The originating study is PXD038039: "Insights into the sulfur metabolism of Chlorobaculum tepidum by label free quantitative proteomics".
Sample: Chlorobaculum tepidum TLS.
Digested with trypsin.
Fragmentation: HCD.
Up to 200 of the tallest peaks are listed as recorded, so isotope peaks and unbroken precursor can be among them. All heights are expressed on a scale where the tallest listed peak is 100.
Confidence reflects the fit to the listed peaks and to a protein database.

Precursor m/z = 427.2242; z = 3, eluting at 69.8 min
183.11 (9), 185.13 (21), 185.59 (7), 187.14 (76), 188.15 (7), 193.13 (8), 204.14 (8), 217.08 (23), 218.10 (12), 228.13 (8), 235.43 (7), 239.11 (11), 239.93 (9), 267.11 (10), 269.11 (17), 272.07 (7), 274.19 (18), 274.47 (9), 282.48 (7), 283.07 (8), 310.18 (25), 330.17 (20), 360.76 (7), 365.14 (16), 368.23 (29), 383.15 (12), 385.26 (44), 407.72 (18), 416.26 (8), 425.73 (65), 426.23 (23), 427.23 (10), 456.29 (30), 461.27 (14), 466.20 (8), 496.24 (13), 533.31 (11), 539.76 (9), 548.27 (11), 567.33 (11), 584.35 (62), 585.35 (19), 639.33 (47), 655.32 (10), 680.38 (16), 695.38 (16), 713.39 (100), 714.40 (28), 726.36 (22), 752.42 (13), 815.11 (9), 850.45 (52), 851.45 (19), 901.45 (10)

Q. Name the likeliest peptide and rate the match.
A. ALNMHEQAPLR
Certainty: near certain
Alternative assignments: -

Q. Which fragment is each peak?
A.
  385.26 y3
  193.13 y3 2+
  456.29 y4
  584.35 y5
  713.39 y6
  850.45 y7
  548.27 y9 2+
  185.13 b2
  368.23 y3-NH3
  567.33 y5-NH3
  695.38 y6-H2O
  539.76 y9-NH3 2+
  427.23 prec 3+
  228.13 internal LN
  239.11 internal HE-CO
  267.11 internal HE
  269.11 internal MH
  383.15 internal NMH
  466.20 internal HEQA
  585.35 y5 isotope
  714.40 y6 isotope
  851.45 y7 isotope

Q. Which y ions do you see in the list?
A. y3, y4, y5, y6, y7 and y9.

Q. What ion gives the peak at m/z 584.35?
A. m/z 584.35 is due to y5, that is, the last 5 residues (QAPLR), charge 1+.

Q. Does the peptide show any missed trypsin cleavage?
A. No missed sites.

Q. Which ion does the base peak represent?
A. The annotation at m/z 713.39 is y6, which stands for the last 6 residues (EQAPLR), charge 1+.